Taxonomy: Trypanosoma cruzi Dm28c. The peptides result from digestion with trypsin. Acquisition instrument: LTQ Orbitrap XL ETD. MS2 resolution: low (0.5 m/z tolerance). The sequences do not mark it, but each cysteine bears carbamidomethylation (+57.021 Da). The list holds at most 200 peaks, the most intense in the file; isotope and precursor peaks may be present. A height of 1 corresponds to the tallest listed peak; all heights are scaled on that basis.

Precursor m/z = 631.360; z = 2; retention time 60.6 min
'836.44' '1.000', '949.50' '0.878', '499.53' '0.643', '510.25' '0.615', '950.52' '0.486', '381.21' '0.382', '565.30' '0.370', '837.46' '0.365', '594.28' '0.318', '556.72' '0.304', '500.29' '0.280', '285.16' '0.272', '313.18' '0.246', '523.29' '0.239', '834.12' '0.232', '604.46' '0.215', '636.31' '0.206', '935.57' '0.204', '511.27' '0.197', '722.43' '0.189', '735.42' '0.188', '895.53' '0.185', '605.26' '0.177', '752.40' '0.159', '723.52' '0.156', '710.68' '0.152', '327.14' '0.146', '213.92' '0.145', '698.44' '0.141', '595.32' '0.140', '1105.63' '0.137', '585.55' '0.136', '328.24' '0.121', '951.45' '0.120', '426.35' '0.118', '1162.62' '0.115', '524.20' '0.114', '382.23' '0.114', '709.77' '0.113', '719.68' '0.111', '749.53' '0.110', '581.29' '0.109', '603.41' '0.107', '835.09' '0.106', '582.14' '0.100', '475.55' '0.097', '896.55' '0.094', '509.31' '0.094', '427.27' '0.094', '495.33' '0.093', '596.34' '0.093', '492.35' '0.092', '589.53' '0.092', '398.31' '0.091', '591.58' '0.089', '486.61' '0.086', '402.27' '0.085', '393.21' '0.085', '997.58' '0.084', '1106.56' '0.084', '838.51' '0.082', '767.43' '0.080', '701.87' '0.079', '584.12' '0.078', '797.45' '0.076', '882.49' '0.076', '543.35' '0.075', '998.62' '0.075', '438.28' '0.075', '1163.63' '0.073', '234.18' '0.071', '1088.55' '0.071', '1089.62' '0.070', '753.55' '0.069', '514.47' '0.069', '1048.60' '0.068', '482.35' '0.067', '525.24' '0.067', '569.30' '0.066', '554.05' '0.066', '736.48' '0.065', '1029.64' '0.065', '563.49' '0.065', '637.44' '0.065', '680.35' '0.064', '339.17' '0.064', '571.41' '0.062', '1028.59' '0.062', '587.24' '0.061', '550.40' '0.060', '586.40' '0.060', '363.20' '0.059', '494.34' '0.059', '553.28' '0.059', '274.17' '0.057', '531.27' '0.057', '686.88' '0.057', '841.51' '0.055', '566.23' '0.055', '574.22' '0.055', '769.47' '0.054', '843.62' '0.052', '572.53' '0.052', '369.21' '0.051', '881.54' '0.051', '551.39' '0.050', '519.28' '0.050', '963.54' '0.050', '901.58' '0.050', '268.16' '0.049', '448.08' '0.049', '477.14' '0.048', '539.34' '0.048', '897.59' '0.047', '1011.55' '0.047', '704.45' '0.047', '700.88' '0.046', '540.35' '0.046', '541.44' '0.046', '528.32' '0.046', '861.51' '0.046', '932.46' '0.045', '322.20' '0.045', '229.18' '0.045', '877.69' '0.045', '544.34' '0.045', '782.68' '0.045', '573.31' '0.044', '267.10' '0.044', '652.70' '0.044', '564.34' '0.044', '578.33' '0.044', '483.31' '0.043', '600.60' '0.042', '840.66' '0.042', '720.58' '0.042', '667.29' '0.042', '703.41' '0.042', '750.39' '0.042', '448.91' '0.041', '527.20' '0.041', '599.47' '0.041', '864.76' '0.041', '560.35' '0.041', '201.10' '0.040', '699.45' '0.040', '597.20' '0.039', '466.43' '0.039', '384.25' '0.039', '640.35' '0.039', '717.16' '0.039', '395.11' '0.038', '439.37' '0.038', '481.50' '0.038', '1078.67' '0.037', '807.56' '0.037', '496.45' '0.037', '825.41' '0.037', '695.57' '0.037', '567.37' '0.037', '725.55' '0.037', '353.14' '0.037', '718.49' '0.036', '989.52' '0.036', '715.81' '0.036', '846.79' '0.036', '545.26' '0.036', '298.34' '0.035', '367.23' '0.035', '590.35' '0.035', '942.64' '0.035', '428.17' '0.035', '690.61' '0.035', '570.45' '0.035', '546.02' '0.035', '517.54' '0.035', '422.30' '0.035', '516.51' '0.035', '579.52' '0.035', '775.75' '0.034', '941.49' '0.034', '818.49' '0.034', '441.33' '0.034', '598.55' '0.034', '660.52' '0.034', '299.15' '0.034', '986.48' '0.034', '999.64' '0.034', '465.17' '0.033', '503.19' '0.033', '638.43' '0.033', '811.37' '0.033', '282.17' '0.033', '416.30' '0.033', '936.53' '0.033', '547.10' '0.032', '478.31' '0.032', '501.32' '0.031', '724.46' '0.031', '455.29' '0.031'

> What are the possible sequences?
VGGVLNVLEFSK [99%]

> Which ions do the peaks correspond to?
234.18 [y2], 285.16 [a4], 313.18 [b4], 363.20 [y3-18], 381.21 [y3], 382.23 [y3 13C], 398.31 [a5], 426.35 [b5], 475.55 [y8^2], 510.25 [y4], 511.27 [y4 13C], 523.29 [b6-17], 722.43 [y6], 735.42 [b8-17], 736.48 [b8-17 13C], 752.40 [b8], 753.55 [b8 13C], 836.44 [y7], 837.46 [y7 13C], 881.54 [b9], 949.50 [y8], 950.52 [y8 13C], 1011.55 [b10-17], 1028.59 [b10], 1048.60 [y9], 1105.63 [y10], 1106.56 [y10 13C], 1162.62 [y11], 1163.63 [y11 13C]

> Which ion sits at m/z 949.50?
The peak at m/z 949.50 is assigned to y8, which represents the last 8 residues (LNVLEFSK), charge 1+.

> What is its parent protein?
2-methoxy-6-polyprenyl-1,4-benzoquinol methylase, mitochondrial (TCDM_02223, V5BWN5), residues 168 to 179.